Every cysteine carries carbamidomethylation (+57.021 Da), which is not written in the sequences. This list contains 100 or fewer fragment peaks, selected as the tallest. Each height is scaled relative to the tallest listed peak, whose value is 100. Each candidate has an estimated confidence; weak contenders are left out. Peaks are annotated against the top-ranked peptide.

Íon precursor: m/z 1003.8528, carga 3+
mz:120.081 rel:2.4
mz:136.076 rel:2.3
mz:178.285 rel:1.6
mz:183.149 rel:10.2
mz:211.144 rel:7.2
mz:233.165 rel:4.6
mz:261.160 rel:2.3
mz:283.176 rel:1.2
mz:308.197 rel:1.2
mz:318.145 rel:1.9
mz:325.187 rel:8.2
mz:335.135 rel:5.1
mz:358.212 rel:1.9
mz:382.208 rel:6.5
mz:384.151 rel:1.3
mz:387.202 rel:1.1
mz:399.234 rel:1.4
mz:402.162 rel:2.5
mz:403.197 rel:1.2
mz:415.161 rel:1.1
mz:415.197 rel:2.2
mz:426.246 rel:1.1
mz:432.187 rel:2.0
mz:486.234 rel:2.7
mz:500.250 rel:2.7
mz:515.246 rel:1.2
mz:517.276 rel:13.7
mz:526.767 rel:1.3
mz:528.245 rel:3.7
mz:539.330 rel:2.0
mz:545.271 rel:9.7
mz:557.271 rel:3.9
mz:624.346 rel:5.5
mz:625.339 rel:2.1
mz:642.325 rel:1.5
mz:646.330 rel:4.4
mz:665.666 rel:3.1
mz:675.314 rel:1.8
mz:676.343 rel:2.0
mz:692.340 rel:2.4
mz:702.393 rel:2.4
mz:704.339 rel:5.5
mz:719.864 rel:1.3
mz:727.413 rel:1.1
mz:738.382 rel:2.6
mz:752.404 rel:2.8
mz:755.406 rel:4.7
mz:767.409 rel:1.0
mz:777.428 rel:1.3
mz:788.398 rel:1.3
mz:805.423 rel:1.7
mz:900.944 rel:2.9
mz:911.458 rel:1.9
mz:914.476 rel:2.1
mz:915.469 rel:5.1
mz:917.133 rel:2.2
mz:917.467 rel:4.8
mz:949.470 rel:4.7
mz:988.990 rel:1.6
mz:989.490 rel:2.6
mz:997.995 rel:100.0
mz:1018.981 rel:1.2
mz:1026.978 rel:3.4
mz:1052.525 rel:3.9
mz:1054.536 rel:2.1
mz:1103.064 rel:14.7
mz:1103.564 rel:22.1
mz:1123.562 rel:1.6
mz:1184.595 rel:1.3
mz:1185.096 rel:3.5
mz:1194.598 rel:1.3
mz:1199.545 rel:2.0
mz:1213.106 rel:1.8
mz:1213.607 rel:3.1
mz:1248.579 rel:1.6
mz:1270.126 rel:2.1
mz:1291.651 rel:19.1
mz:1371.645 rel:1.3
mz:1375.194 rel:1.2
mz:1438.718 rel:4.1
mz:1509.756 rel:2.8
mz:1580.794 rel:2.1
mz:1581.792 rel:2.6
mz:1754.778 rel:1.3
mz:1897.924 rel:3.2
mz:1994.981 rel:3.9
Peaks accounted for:
426.246: y4
624.346: y6
752.404: y7
915.469: y8
1052.525: y9
526.767: y9²⁺
1123.562: y10
1194.598: y11
1291.651: y12
646.330: y12²⁺
1438.718: y13
719.864: y13²⁺
1509.756: y14
1580.794: y15
900.944: y17²⁺
1897.924: y18
949.470: y18²⁺
1994.981: y19
997.995: y19²⁺
1054.536: y20²⁺
1103.064: y21²⁺
1184.595: y22²⁺
1213.106: y23²⁺
1270.126: y24²⁺
1375.194: y26²⁺
917.133: y26³⁺
261.160: b2
358.212: b3
805.423: b7
988.990: y19-H2O²⁺
989.490: y19-NH3²⁺
625.339: b6-NH3
788.398: b7-NH3
1185.096: b22-NH3²⁺
233.165: a2
777.428: a7
183.149: IP-CO internal
211.144: IP internal
308.197: PIP internal
318.145: GYP internal
325.187: PIN internal
335.135: NGY internal
382.208: PING internal
387.202: AAFP internal
415.197: PPGY internal
432.187: NGYP internal
486.234: PPGYA internal
545.271: PINGY internal
557.271: PPGYAA internal
642.325: PINGYP internal
120.081: imm(F)
136.076: imm(Y)
917.467: y26³⁺ isotope
1103.564: y21²⁺ isotope
1213.607: y23²⁺ isotope
1581.792: y15 isotope
Suggested sequence: FIPINGYPIPPGYAAFPAAHYQPTGPPR (0.99)
Modified residues: none | Molecular formula: C146H205N35O35 | Theoretical neutral mass: 3008.5337 Da | Precursor mass error: +0.9 ppm | Protein match: Inactive tyrosine-protein kinase transmembrane receptor ROR1 (ROR1, Q01973) | Taxon: Homo sapiens | Stretches of unproven order: F1-I2, G12-Y13, P23-T24, G25-R28

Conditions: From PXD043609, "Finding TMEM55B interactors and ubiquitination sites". Source organism: Homo sapiens. Conditions of this sample: strain: U2OS; material: cells; genotype: overexpression of TMEM55B-GFP; extract: GFP immunoprecipitation, gel bands. Digest: trypsin. Instrument = Orbitrap Fusion Lumos; fragmentation = HCD.